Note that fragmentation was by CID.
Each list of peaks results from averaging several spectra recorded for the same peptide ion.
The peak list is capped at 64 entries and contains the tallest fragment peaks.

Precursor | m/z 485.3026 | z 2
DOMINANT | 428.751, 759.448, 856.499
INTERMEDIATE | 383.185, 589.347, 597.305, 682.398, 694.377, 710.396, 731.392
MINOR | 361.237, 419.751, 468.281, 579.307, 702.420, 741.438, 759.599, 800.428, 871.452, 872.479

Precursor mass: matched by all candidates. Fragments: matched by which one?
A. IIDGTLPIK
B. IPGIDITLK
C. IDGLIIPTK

B, that is, IPGIDITLK.

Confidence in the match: 0.99
Fragment assignments:
ion	m/z
y7	759.448
y8^2+	428.751
y8	856.499
internal-PGIDIT	597.305
y5	589.347
internal-PGID	383.185
b7	710.396
a7	682.398
y8-H2O^2+	419.751
y7-H2O	741.438
y3	361.237
y6	702.420